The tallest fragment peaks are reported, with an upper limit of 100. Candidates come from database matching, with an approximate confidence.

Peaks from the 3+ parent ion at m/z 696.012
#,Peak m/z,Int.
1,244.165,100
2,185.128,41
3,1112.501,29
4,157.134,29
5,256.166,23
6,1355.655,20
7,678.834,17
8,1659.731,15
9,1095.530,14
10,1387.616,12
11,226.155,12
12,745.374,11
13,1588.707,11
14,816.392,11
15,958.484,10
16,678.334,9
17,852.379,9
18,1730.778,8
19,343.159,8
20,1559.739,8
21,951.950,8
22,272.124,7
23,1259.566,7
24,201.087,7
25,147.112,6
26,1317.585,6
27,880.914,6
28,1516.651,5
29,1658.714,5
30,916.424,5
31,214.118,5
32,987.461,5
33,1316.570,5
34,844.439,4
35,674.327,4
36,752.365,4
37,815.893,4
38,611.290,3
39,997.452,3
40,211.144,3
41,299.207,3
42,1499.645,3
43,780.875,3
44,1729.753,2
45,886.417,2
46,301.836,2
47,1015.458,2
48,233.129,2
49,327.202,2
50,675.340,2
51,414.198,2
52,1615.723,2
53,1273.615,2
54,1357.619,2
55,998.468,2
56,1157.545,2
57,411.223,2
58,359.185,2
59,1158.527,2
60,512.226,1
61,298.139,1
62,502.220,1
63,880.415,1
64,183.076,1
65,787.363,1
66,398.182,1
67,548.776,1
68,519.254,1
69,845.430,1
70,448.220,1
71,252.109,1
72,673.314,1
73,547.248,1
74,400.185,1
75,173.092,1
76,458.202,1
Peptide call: IAAAEAGFPYHNVASLDDPK [99%]
PTMs: none | Calculated mass: 2085.0167 Da | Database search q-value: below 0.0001 | From protein: adenosylmethionine decarboxylase (SMACR_03157, A0A8S8ZY19) | Residues the ladder does not order: I1-A2, G7-F8, P9-Y10, S15-D18
Fragment ions: 147.112 y1 | 157.134 a2 | 173.092 int. AE-CO | 183.076 int. AE-H2O | 185.128 b2 | 201.087 int. AE | 214.118 int. NV | 226.155 y2-H2O | 244.165 y2 | 252.109 int. HN | 256.166 b3 | 272.124 int. AAE | 299.207 a4 | 327.202 b4 | 343.159 int. AAAE | 398.182 int. PYH | 512.226 int. PYHN | 611.290 int. PYHNV | 674.327 y6 | 678.334 y12²⁺ | 745.374 y7 | 815.893 y15²⁺ | 844.439 y8 | 880.415 y16²⁺ | 958.484 y9 | 1095.530 y10 | 1355.655 y12 | 1559.739 y14

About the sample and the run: The origin of the sample is Sordaria macrospora. Experimental condition: strain: R19027 (wild type); genotype: wild type; genome: PRJNA391581; material: mycelium; time: 7 days; medium: BMM liquid medium; method: trypsin digestion, pH 8. The sample was digested using trypsin.